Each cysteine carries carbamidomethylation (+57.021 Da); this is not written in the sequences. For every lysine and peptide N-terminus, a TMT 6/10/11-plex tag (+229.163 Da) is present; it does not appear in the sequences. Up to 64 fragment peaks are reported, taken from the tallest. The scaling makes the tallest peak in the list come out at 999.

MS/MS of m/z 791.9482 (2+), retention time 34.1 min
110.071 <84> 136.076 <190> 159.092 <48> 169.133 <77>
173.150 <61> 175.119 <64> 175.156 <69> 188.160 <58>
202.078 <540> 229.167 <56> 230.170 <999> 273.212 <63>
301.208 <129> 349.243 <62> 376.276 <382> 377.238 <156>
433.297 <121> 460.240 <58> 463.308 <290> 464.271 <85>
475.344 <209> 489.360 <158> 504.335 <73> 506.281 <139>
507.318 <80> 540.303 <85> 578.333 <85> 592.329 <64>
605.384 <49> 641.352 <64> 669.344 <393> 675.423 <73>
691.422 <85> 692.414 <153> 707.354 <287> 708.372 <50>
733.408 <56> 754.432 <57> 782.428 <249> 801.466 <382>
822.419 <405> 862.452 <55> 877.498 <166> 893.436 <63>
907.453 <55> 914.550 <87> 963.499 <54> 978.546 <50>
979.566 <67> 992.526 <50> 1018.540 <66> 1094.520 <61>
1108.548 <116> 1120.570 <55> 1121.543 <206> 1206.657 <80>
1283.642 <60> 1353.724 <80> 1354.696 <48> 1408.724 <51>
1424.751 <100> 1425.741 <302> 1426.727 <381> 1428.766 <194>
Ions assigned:
- 376.276: y1
- 507.318: y2
- 978.546: y6
- 1206.657: y8
- 377.238: b1
- 506.281: b2
- 733.408: b4
- 862.452: b5
- 963.499: b6
- 349.243: a1
- 230.170: cleaved tag
Possible sequences: {"FEVQETIMK": "90%"}
Mods: only the fixed ones
Calculated monoisotopic mass: 1581.8842 Da
Precursor mass error: -1.5 ppm
Matched intensity: 23%
Cleavages seen: 8 of 8
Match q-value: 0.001

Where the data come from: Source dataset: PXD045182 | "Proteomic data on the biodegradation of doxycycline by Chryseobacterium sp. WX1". In terms of species, the sample is from Chryseobacterium sp. P567. A doxycycline-degrading bacterium, Chryseobacterium sp. WX1, was studied to understand the molecular basis of doxycycline degradation. Cells were grown in triplicate in degradation medium with or without doxycycline (50 mg/L) for 24 h, and proteomes were compared by TMT-labelled quantitative proteomics, with the pooled TMT sample fractionated into 14 runs. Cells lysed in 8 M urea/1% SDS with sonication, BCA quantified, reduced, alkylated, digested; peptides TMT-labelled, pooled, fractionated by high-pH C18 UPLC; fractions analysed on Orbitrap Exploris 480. Conditions of this sample: strain: WX1; material: cells; time: 24 h; medium: doxycycline degradation medium. The sample was digested using trypsin. Instrument: Orbitrap Exploris 480; fragmentation: HCD.